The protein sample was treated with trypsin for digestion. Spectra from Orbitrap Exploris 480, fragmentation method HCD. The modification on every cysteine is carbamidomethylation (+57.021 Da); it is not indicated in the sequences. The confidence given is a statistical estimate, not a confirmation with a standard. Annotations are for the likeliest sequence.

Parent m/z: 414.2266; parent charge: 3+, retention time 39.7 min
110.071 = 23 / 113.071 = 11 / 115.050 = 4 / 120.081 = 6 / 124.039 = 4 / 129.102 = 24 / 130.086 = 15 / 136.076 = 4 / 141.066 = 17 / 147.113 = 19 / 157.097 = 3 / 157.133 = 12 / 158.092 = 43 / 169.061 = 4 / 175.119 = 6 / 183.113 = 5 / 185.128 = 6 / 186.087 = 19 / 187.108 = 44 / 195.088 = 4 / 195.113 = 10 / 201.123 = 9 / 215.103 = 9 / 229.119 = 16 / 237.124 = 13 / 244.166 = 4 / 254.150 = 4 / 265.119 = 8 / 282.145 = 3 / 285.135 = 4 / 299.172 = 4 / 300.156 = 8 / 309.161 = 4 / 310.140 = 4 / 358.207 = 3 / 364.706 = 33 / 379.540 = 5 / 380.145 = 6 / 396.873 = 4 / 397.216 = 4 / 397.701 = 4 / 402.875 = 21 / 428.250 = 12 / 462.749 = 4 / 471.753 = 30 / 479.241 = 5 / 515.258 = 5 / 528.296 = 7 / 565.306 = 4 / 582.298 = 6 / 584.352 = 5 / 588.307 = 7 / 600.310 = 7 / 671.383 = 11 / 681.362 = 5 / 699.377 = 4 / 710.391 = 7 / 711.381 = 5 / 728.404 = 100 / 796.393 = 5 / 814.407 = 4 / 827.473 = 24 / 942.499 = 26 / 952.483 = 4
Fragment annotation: y1 at 147.113; y4 at 428.250; y5 at 584.352; y6 at 671.383; y7 at 728.404; y7++ at 364.706; y8 at 827.473; y9 at 942.499; y9++ at 471.753; y10++ at 528.296; b2 at 186.087; b3 at 299.172; y1-H2O at 129.102; y1-NH3 at 130.086; y3-H2O++ at 157.097; y7-H2O at 710.391; y7-NH3 at 711.381; y9-H2O++ at 462.749; b2-NH3 at 169.061; b3-NH3 at 282.145; b8-NH3 at 796.393; a2 at 158.092; internal-AL-CO at 157.133; internal-AL at 185.128; internal-DV-CO at 187.108; internal-PP at 195.113; internal-LD-CO at 201.123; internal-DV at 215.103; internal-LD at 229.119; internal-ALD at 300.156
Likeliest peptide: NALDVGSRPPSK
Estimated probability: 0.99
Modified residues: none | Calculated mass: 1239.6571 Da | Precursor error: +0.7 ppm | Backbone bonds with an ion: 8 of 11 | Order not fixed by the main ion series: N1-A2, P9-S11